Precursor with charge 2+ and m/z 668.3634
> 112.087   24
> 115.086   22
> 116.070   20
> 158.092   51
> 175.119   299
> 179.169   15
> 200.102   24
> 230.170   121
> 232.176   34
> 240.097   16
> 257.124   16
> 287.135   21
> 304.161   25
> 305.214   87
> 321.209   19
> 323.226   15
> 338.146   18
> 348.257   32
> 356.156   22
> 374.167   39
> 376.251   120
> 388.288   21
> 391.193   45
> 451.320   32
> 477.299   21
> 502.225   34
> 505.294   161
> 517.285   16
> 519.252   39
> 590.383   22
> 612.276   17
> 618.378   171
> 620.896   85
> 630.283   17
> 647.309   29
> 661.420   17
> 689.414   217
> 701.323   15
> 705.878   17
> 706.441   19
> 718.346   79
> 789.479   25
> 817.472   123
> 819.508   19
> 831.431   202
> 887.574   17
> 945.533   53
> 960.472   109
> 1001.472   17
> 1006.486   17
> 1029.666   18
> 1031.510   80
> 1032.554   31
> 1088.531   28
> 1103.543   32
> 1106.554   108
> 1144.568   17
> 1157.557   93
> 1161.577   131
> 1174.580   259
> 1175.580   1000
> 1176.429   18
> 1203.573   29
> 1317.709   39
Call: (tmtpro)-AELAQQSER (confidence 0.99)
Modified residues: a TMTpro tag on the N-terminus
Elemental formula: C49[13C]7H95N15[15N]2O20
Theoretical neutral mass: 1334.7115 Da
Intensity explained: 47%
Backbone bonds with an ion: 8 of 8
Order not shown by the fragments: none
Matched peaks: 112.087 immonium R-17; 158.092 y1-17; 175.119 y1; 200.102 AQ internal; 257.124 QQ internal; 287.135 y2-17; 304.161 y2; 305.214 cleaved tag; 348.257 a1; 374.167 y3-17; 376.251 b1; 391.193 y3; 477.299 a2; 502.225 y4-17; 505.294 b2; 519.252 y4; 590.383 a3; 618.378 b3; 630.283 y5-17; 647.309 y5; 661.420 a4; 689.414 b4; 701.323 y6-17; 718.346 y6; 789.479 a5; 817.472 b5; 831.431 y7; 945.533 b6; 960.472 y8; 1032.554 b7

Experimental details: Sample organism: Mus musculus. Experimental condition: strain: C57BL/6J; genotype: wild type; mixed in run: ages 6, 15, 24 and 30 months. Cleaved with trypsin. Measurements were performed with Orbitrap Fusion Lumos as the instrument.